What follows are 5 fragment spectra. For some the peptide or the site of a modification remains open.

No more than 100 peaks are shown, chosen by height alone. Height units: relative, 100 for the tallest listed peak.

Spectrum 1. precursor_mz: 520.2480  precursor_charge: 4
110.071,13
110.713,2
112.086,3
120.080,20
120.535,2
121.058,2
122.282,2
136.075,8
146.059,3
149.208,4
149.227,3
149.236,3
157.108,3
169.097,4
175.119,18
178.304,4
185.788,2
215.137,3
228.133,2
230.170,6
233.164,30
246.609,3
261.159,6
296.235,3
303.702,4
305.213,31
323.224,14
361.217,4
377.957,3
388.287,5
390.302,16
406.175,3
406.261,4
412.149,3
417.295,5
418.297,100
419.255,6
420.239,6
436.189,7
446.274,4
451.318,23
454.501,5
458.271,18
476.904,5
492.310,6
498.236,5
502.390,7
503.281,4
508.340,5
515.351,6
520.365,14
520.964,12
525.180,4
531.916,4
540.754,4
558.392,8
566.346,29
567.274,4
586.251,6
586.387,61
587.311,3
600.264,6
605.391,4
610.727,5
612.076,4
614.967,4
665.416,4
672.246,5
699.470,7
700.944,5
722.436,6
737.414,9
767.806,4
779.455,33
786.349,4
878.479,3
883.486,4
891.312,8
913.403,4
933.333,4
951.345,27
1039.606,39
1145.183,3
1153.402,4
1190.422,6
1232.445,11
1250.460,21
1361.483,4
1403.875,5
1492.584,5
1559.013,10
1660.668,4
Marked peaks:
175.119: y1
600.264: y4
913.403: y7
1153.402: y9
1250.460: y10
1492.584: y12
1660.668: y14
418.297: b1
515.351: b2
586.387: b3
699.470: b4
157.108: y1-H2O
525.180: y8-NH3++
1232.445: y10-H2O
1361.483: y11-H2O
390.302: a1
558.392: a3
112.086: Imm-R-NH3
136.075: Imm-Y
305.213: cleaved tag
Best candidate: (tmtpro)-LPAIEPSDQGQYLC(mmts)R, carrying a calcium ion in place of two protons (+37.947 Da) at an undetermined site 40%

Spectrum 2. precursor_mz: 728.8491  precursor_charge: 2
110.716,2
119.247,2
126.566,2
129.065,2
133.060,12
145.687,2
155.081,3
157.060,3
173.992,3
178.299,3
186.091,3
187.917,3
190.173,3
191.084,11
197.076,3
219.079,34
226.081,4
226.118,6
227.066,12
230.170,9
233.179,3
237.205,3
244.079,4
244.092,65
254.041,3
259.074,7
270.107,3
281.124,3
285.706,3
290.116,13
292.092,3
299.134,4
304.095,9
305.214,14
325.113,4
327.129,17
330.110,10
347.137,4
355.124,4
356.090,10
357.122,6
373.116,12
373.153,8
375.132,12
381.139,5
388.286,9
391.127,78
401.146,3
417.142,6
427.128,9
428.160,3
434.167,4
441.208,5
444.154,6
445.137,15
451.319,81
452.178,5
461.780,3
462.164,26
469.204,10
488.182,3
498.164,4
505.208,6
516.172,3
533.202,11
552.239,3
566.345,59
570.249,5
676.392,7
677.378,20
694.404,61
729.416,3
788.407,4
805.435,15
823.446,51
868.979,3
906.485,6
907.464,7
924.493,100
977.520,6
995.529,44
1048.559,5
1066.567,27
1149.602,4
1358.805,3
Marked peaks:
451.319: y1
566.345: y2
694.404: y3
823.446: y4
924.493: y5
995.529: y6
1066.567: y7
244.092: b2
391.127: b3
462.164: b4
533.202: b5
676.392: y3-H2O
677.378: y3-NH3
805.435: y4-H2O
906.485: y5-H2O
907.464: y5-NH3
977.520: y6-H2O
1048.559: y7-H2O
1149.602: y8-CH4SO
226.081: b2-H2O
227.066: b2-NH3
327.129: b3-CH4SO
373.116: b3-H2O
444.154: b4-H2O
445.137: b4-NH3
469.204: b5-CH4SO
516.172: b5-NH3
570.249: b6-CH4SO
434.167: a4
505.208: a5
191.084: int(M(ox)A-CO)
219.079: int(M(ox)A)
290.116: int(M(ox)AA)
347.137: int(QM(ox)A)
305.214: cleaved tag
Best candidate: DQM(ox)AATEQDK(tmtpro) 99%
Molecular formula: C52[13C]7H98N14[15N]2O24S
Calculated monoisotopic mass: 1455.6836 Da
Intensity explained: 78%
Protein's organism: Mus musculus

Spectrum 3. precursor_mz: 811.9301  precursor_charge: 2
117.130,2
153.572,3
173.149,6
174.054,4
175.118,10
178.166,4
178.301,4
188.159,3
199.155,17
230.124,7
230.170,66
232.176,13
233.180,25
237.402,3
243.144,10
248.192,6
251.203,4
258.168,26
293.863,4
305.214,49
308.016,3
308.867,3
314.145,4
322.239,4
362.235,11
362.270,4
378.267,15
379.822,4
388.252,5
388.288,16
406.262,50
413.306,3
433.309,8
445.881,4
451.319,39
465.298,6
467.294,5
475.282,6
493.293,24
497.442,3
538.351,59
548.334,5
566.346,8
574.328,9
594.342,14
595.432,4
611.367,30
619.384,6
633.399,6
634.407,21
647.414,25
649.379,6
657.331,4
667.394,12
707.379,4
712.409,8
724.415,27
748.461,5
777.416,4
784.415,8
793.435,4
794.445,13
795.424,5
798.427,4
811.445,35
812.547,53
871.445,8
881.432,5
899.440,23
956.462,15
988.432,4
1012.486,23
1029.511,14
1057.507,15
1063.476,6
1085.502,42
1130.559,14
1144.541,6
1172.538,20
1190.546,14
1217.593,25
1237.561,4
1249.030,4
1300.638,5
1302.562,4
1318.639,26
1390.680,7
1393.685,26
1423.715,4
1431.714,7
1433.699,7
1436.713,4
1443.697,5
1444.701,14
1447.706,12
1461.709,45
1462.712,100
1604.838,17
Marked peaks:
451.319: y1
538.351: y2
667.394: y3
724.415: y4
1029.511: y6
1130.559: y7
1217.593: y8
406.262: b1
493.293: b2
594.342: b3
899.440: b5
956.462: b6
1085.502: b7
1172.538: b8
433.309: y1-H2O
649.379: y3-H2O
793.435: y5-H2O
1012.486: y6-NH3
475.282: b2-H2O
881.432: b5-H2O
378.267: a1
465.298: a2
566.346: a3
871.445: a5
1057.507: a7
1144.541: a8
305.214: cleaved tag
Best candidate: (tmtpro)-TSTW(diox)SGESK(tmtpro) 90%
Molecular formula: C57[13C]14H113N13[15N]4O25
Calculated monoisotopic mass: 1621.8445 Da
Intensity explained: 39%
Protein's organism: Mus musculus

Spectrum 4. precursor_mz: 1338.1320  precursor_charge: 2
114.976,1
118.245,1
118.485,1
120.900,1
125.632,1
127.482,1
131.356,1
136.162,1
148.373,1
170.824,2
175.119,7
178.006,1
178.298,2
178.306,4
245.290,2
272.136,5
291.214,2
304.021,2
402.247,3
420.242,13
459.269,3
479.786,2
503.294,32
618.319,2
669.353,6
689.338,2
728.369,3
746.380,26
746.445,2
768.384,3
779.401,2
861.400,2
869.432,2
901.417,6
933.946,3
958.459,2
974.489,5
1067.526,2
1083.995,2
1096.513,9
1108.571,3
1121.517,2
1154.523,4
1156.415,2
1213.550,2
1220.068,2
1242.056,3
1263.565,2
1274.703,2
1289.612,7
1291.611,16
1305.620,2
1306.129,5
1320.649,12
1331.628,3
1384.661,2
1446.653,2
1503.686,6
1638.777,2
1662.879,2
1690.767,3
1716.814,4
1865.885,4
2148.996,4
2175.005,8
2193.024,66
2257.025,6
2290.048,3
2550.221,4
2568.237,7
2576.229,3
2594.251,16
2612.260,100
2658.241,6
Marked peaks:
175.119: y1
402.247: y3
503.294: y4
618.319: y5
746.380: y6
861.400: y7
974.489: y8
1291.611: y11
1503.686: y13
420.242: b1
768.384: b4
869.432: b5
1384.661: b9
272.136: y2-NH3
728.369: y6-H2O
1108.571: b7-CH4SO
1320.649: b9-CH4SO
1865.885: b14-CH4SO
669.353: a3
1306.129: precursor-CH4SO++
Best candidate: (tmtpro)-N(deam)NYATM(ox)RPDSTEIDQDTINR 98%
Molecular formula: C103[13C]7H176N30[15N]2O43S
Calculated monoisotopic mass: 2674.2465 Da
Intensity explained: 33%
Protein's organism: Mus musculus

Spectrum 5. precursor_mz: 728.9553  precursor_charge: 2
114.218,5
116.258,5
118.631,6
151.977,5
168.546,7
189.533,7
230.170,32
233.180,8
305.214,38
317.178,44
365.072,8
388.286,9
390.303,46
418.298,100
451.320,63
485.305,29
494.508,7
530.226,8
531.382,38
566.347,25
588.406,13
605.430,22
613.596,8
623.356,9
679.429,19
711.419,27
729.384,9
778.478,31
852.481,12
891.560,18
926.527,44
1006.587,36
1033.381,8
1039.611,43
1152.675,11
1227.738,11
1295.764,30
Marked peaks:
451.320: y1
566.347: y2
926.527: y5
1039.611: y6
418.298: b1
531.382: b2
588.406: b3
891.560: b5
1006.587: b6
852.481: y4-NH3
390.303: a1
305.214: cleaved tag
Best candidate: (tmtpro)-LLGIW(kyn)DK(tmtpro) 50%; alternatively (tmtpro)-ILFAQEK(tmtpro) 15%; alternatively (tmtpro)-LLGIDW(kyn)K(tmtpro) 10%

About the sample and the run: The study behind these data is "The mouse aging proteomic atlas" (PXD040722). The sample was obtained from Mus musculus. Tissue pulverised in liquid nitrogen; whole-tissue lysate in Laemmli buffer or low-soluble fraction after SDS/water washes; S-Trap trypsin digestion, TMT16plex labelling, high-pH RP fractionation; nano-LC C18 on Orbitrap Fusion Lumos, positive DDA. Digestion was done with trypsin. MS instrument: Orbitrap Fusion Lumos.